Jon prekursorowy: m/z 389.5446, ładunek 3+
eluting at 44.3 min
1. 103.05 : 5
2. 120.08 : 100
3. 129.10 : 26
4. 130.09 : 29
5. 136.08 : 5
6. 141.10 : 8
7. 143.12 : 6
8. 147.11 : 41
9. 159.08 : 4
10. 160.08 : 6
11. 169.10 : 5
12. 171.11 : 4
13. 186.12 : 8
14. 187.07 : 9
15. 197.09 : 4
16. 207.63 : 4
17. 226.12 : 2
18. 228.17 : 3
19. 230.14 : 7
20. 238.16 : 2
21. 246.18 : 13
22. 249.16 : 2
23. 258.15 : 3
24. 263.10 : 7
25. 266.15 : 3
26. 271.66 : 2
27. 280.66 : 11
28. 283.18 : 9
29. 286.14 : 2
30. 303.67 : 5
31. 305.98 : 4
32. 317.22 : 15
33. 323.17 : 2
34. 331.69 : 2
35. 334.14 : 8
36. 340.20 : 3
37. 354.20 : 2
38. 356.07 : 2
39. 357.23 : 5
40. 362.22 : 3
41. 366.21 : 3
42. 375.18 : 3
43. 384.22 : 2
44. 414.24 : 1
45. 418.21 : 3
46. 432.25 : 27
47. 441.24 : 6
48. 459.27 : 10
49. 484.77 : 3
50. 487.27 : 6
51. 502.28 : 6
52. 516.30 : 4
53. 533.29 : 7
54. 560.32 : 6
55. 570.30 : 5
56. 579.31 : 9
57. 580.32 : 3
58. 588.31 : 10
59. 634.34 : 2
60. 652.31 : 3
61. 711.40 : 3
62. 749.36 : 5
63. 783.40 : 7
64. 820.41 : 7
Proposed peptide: [Carbamidomethyl]-TPKGFFDAVK (confidence 55%); alternatively TPK[Carbamidomethyl]GFFDAVK (confidence 35%)
Same sequence; the site is what is uncertain.
Species: Clostridioides difficile; Measured neutral mass: 1165.612 Da
What each peak is, assuming the first: 120.08 [immonium F], 129.10 [y1-H2O], 130.09 [y1-NH3], 143.12 [internal AV-CO], 147.11 [y1], 159.08 [b1], 171.11 [internal AV], 186.12 [internal KG], 187.07 [internal DA], 228.17 [y2-H2O], 246.18 [y2], 263.10 [internal FD], 283.18 [internal PKG], 286.14 [internal DAV], 317.22 [y3], 334.14 [internal FDA], 366.21 [b3-H2O], 384.22 [b3], 432.25 [y4], 441.24 [b4], 560.32 [a5], 570.30 [b5-H2O], 579.31 [y5], 588.31 [b5], 783.40 [y7]

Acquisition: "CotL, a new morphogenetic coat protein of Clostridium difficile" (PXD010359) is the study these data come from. The sample was prepared from Clostridioides difficile 630. Recorded for this sample: strain: 630; material: spores; extract: total spore proteins, urea 8 M. The protease used was trypsin. Instrument: Q Exactive HF; fragmentation: HCD.